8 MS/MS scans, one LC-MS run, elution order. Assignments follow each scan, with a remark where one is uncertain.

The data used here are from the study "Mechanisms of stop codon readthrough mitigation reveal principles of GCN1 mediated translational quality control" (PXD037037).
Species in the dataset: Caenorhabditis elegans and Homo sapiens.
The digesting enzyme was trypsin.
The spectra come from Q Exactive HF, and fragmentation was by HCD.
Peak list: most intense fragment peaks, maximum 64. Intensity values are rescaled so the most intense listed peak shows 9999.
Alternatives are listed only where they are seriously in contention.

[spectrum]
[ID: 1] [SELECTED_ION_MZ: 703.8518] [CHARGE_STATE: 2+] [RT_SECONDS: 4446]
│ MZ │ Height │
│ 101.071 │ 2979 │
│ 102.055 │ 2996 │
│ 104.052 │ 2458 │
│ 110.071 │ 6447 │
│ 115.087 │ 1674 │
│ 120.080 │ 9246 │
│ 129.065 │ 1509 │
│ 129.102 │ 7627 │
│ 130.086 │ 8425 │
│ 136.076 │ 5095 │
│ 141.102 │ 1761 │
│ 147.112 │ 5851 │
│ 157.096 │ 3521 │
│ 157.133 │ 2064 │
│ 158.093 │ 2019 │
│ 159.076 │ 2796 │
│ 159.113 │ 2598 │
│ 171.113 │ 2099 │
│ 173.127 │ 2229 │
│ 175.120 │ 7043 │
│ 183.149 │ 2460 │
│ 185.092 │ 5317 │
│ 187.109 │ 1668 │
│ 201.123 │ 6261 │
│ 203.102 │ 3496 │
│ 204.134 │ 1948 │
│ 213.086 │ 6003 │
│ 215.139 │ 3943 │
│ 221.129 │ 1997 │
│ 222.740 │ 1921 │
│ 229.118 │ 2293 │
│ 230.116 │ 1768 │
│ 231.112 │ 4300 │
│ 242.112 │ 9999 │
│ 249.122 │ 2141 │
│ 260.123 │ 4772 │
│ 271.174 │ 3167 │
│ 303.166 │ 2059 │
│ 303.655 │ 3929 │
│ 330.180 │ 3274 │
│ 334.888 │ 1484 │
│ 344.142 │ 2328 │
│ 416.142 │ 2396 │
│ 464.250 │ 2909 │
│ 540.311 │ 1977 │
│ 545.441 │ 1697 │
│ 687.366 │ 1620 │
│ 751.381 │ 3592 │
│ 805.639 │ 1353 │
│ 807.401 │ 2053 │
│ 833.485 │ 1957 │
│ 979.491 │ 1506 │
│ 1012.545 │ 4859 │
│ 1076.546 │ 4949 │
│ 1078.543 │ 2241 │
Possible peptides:
1) TTGAPDITWGM[Oxidation]LK - 99%
Error: -1.5 ppm | Bonds covered: 7 of 12 | Species: Homo sapiens | Measured neutral mass: 1405.689 Da
Matched peaks: 242.112 -> b3-H2O, 130.086 -> y1-NH3, 129.102 -> y1-H2O, 147.112 -> y1, 185.092 -> b2-H2O, 1076.546 -> y9, 1012.545 -> y9-CH4SO, 260.123 -> b3, 751.381 -> y6, 203.102 -> b2, 464.250 -> y4, 104.052 -> immonium M, 979.491 -> y8

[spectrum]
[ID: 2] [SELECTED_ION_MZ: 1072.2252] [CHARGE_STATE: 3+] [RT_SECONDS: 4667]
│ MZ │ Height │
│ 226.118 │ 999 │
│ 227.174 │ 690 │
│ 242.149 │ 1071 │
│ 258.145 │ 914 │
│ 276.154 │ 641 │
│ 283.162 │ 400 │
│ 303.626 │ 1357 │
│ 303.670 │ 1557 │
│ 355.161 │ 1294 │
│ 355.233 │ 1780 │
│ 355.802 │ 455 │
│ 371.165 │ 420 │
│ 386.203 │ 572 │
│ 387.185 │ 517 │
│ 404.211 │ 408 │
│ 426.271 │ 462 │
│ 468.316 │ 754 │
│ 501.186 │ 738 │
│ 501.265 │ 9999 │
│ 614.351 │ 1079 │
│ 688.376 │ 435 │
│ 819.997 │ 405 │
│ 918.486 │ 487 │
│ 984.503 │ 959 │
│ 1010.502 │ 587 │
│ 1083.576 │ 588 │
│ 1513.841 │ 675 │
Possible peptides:
1) LLQIAGISPHGNALGASM[Oxidation]QQQVNQQIPQEK - 90%
Error: -0.8 ppm | Bonds covered: 10 of 29 | Species: Homo sapiens | Measured neutral mass: 3213.654 Da
Matched peaks: 501.265 -> y4, 355.233 -> b3, 355.161 -> int PQE, 614.351 -> y5, 242.149 -> int LQ, 226.118 -> int PQ, 984.503 -> y8, 258.145 -> y2-H2O, 468.316 -> b4, 227.174 -> b2, 1513.841 -> b16, 276.154 -> y2, 1083.576 -> y9, 386.203 -> y3-H2O, 387.185 -> y3-NH3, 426.271 -> int LQIA, 371.165 -> int NQQ, 404.211 -> y3

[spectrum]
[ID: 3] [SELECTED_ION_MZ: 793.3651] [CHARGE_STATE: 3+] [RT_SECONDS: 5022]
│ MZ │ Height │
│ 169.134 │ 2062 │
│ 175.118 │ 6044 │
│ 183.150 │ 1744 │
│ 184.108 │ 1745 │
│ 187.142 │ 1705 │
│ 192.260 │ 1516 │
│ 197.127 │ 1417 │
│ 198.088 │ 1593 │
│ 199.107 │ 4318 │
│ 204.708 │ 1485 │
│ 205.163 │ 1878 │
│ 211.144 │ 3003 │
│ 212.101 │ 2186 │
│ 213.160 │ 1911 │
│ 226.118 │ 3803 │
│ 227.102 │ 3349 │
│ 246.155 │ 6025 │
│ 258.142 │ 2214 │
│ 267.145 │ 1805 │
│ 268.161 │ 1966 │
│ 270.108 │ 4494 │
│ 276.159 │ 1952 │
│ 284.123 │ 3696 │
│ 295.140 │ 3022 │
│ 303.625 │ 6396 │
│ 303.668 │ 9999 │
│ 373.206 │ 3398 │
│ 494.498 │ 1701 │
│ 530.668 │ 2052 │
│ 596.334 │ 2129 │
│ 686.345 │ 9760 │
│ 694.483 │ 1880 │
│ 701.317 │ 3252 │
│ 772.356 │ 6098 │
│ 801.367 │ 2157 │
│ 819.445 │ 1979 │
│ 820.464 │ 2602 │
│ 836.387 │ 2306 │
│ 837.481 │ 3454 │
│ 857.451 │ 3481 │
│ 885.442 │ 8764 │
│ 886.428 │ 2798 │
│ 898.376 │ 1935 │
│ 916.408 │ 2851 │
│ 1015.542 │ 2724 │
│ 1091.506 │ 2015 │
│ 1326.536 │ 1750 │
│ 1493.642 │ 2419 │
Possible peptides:
1) RENTAEALPEGFFDDPEVDAR - 90%
Error: -3.7 ppm | Bonds covered: 8 of 20 | Species: Homo sapiens | Measured neutral mass: 2377.073 Da
Matched peaks: 686.345 -> y6, 885.442 -> b8, 772.356 -> b7, 175.118 -> y1, 246.155 -> y2, 284.123 -> int PEG, 857.451 -> a8, 701.317 -> b6, 916.408 -> y8, 1493.642 -> y13, 801.367 -> y7, 898.376 -> y8-H2O

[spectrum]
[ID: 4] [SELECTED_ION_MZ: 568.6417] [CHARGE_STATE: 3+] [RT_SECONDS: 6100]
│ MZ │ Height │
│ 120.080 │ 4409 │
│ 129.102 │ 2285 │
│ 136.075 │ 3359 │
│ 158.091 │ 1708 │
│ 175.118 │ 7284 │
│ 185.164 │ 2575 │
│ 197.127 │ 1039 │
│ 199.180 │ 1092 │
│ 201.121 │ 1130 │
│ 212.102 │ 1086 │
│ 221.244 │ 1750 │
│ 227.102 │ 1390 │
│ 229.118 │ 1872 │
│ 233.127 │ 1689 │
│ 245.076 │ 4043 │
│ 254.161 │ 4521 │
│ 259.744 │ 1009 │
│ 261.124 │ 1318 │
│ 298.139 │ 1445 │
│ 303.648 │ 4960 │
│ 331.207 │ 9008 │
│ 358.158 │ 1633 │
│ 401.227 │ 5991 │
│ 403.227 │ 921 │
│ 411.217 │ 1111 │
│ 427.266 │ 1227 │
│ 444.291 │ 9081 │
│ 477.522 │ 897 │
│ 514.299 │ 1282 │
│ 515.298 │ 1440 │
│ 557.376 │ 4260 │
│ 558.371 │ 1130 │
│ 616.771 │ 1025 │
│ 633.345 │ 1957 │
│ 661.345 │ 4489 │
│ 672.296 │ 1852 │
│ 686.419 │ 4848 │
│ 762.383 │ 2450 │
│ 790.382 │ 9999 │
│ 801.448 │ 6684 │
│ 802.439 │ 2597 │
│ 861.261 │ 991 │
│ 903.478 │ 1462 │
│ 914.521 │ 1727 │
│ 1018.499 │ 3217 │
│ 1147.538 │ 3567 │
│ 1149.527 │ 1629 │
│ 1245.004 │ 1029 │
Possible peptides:
1) RPFPYEIDEILGVR - 99%
Error: -0.6 ppm | Bonds covered: 10 of 13 | Species: Homo sapiens | Measured neutral mass: 1702.903 Da
Matched peaks: 790.382 -> b6, 444.291 -> y4, 331.207 -> y3, 175.118 -> y1, 801.448 -> y7, 401.227 -> b3, 686.419 -> y6, 254.161 -> b2, 661.345 -> b5, 120.080 -> immonium F, 557.376 -> y5, 245.076 -> int DE, 1147.538 -> b9, 136.075 -> immonium Y, 1018.499 -> b8, 633.345 -> a5, 229.118 -> int ID, 914.521 -> y8, 158.091 -> y1-NH3, 233.127 -> int PY-CO, 358.158 -> int EID, 903.478 -> b7, 261.124 -> int PY, 427.266 -> y4-NH3, 201.121 -> b3²⁺

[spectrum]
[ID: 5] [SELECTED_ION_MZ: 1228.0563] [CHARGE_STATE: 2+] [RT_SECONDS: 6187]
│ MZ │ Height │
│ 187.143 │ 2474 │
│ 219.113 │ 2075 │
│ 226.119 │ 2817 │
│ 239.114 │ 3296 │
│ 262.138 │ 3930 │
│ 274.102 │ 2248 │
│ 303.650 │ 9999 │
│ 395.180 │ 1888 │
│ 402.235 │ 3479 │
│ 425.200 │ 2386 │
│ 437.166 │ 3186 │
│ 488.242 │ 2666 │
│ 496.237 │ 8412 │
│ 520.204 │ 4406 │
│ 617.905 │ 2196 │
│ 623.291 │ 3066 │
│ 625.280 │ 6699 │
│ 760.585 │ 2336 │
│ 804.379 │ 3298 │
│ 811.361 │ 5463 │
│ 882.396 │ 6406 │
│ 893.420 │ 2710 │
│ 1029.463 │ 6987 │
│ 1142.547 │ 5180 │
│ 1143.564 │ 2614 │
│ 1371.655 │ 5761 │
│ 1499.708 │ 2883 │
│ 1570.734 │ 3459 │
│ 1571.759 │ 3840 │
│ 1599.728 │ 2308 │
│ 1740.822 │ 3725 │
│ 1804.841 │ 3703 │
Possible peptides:
1) YTGDTISM[Oxidation]AQTQLFAWEAYDK - 99%
Error: -2.8 ppm | Bonds covered: 12 of 20 | Species: Homo sapiens | Measured neutral mass: 2454.098 Da
Matched peaks: 496.237 -> y4, 1029.463 -> y8, 625.280 -> y5, 882.396 -> y7, 1371.655 -> y11, 811.361 -> y6, 1142.547 -> y9, 520.204 -> b5-H2O, 262.138 -> y2, 1740.822 -> y15-CH4SO, 1570.734 -> y13, 437.166 -> b4, 1499.708 -> y12, 425.200 -> y3, 274.102 -> int TGD, 219.113 -> int FA

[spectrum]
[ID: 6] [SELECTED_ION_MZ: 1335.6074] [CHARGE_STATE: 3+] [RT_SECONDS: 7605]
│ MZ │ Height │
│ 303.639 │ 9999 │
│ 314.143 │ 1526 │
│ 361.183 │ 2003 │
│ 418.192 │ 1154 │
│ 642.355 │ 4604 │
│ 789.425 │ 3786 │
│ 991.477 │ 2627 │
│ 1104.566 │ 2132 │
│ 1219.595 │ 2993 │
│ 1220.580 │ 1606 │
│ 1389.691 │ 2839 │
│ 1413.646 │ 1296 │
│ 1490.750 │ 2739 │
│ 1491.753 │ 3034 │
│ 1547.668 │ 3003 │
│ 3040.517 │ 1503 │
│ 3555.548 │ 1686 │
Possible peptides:
1) NQAFGM[Oxidation]NNSLSSNIFNGTDGSENVTGLDLSDFPALADR - 60%
Measured neutral mass: 4003.800 Da
Matched peaks: 642.355 -> y6, 789.425 -> y7, 1491.753 -> y14 13C, 1219.595 -> y11, 1389.691 -> y13, 1490.750 -> y14, 991.477 -> y9, 1104.566 -> y10, 361.183 -> y3, 314.143 -> b3

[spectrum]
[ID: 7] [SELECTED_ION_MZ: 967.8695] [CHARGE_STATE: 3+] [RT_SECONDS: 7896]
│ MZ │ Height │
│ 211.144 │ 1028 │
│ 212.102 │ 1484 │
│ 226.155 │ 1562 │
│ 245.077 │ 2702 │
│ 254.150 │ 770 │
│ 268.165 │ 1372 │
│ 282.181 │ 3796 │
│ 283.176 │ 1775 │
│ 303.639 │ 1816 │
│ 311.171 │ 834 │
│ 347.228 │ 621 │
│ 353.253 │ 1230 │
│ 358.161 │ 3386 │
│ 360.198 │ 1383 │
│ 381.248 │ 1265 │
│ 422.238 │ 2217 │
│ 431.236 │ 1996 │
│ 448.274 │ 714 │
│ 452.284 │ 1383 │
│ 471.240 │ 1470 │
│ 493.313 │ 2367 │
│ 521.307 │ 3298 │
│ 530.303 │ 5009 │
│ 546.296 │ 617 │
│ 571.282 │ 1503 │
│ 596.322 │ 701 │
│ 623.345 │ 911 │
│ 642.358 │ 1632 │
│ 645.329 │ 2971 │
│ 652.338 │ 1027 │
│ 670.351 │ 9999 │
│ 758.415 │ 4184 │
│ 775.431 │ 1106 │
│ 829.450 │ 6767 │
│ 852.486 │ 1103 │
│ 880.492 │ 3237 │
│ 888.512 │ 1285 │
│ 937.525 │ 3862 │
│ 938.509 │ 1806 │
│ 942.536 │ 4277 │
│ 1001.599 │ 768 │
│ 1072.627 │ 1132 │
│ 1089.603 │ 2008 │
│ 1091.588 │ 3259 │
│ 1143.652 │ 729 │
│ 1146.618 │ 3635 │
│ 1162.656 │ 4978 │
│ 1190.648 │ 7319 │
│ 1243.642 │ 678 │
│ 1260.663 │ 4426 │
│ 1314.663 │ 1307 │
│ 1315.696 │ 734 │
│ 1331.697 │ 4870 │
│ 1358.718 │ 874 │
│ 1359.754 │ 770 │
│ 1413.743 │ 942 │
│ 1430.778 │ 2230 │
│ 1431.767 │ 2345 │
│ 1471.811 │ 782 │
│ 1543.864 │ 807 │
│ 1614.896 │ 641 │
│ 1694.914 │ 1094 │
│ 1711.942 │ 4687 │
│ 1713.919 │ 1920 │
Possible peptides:
1) ERGEVVPLGPGVPALVANGFLALDVAANR - 99%
Error: -0.2 ppm | Bonds covered: 19 of 28 | Species: Homo sapiens | Measured neutral mass: 2900.587 Da
Matched peaks: 670.351 -> b6, 1190.648 -> b12, 829.450 -> y8, 530.303 -> y5, 1162.656 -> a12, 1331.697 -> y13, 1711.942 -> y17, 1260.663 -> y12, 942.536 -> y9, 758.415 -> y7, 282.181 -> int PAL, 1146.618 -> y11, 521.307 -> int PLGPGV, 1091.588 -> b11, 880.492 -> b8, 645.329 -> y6, 1430.778 -> y14, 422.238 -> int PLGPG, 1089.603 -> y10, 431.236 -> y4, 642.358 -> a6, 571.282 -> b5, 212.102 -> int GPG, 360.198 -> y3, 452.284 -> int PALVA, 268.165 -> int PLG, 1314.663 -> y13-NH3, 381.248 -> int VPAL, 852.486 -> a8, 1694.914 -> y17-NH3, 211.144 -> int PL, 652.338 -> b6-H2O, 1413.743 -> y14-NH3, 311.171 -> int GPGV, 1543.864 -> y15, 1471.811 -> b15, 254.150 -> int PGV, 1243.642 -> y12-NH3, 1614.896 -> y16, 546.296 -> b11²⁺

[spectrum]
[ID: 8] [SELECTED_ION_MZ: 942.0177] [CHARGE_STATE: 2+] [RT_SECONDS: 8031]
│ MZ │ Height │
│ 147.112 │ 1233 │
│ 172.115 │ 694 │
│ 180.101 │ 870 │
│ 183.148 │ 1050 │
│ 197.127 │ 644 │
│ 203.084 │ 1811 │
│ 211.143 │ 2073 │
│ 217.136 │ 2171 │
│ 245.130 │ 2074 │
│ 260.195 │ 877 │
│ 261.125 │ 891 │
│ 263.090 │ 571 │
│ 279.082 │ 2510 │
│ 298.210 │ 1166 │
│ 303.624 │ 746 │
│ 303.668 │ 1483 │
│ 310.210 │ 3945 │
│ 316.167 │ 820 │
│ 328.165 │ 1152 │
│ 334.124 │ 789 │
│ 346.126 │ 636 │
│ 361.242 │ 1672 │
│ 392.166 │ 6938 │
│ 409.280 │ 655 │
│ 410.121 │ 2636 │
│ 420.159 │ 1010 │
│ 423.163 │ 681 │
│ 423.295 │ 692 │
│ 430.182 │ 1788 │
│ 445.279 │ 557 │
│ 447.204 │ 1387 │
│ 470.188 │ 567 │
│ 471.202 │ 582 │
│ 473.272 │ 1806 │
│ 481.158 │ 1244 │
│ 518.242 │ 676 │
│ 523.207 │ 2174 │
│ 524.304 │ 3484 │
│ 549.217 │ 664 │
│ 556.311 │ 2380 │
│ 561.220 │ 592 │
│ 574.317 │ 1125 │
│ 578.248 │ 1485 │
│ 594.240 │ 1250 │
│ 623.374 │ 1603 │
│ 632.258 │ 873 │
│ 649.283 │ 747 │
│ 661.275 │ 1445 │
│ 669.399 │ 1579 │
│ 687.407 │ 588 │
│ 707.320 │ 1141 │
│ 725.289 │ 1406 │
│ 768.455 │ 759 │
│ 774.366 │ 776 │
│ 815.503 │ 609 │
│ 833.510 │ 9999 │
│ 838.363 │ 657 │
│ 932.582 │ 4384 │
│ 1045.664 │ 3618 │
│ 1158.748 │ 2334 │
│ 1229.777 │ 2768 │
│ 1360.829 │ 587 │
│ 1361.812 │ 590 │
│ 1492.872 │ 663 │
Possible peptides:
1) MLM[Oxidation]MMALLVPLVYTIK - 75%
2) M[Oxidation]LMMMALLVPLVYTIK - 20%
Positional isomers that this scan does not fully resolve.
Species: Homo sapiens | Measured neutral mass: 1882.021 Da
Matched peaks under the best match: 833.510 -> y7, 392.166 -> b3, 932.582 -> y8, 310.210 -> int LVP, 1045.664 -> y9, 524.304 -> y4, 1229.777 -> y11, 410.121 -> int M[Oxidation]MM, 279.082 -> int M[Oxidation]M, 1158.748 -> y10, 523.207 -> b4, 217.136 -> a2, 245.130 -> b2, 211.143 -> int PL, 203.084 -> int MA, 473.272 -> int PLVY, 361.242 -> y3, 623.374 -> y5, 725.289 -> b6, 481.158 -> int M[Oxidation]MMA, 147.112 -> y1, 298.210 -> int ALL, 328.165 -> b3-CH4SO, 183.148 -> int PL-CO, 261.125 -> int LM[Oxidation], 260.195 -> y2, 316.167 -> int MAL, 334.124 -> int MMA, 774.366 -> b7-CH4SO, 423.295 -> int LLVP, 838.363 -> b7, 409.280 -> int VPLV, 197.127 -> int VP, 815.503 -> y7-H2O, 687.407 -> int PLVYTI, 1360.829 -> y12, 263.090 -> int MM